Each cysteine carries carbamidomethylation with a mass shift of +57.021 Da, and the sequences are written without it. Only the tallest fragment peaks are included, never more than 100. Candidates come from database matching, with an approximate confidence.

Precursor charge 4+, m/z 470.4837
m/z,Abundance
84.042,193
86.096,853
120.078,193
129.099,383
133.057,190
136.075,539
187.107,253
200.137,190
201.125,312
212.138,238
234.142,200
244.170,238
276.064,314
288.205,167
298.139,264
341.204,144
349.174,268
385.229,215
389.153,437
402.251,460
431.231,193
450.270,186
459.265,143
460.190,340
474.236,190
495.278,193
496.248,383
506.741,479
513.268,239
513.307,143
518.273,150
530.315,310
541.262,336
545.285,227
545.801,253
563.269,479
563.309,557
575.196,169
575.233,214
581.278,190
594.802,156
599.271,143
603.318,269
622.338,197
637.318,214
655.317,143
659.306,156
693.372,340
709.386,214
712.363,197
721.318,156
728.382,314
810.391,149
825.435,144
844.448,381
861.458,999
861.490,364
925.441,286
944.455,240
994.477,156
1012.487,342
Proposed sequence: DCLADVDTKPAYQNLR [0.99]
Theoretical neutral mass: 1877.8942 Da; Precursor mass error: +6.1 ppm; Matched intensity: 36%; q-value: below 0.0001; Precursor neutral mass: 1877.906 Da; Residues whose order the peaks leave open: D1-C2, D5-V6, P10-A11, Y12-Q13, L15-R16
Peaks accounted for:
- imm L/I, 86.096
- imm Y, 136.075
- b2, 276.064
- y2, 288.205
- b3, 389.153
- y3, 402.251
- y7++, 431.231
- b4, 460.190
- y8++, 495.278
- y4-NH3, 513.268
- y9++, 545.801
- y10-NH3++, 594.802
- y10++, 603.318
- y5, 693.372
- y7-NH3, 844.448
- y7, 861.458

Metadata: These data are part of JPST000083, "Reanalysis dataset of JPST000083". Species sampled: Homo sapiens. Sample conditions: strain: 414C2 induced pluripotent stem cell line; material: cells. Proteolysis: trypsin. The mass spectrometer was TripleTOF 5600.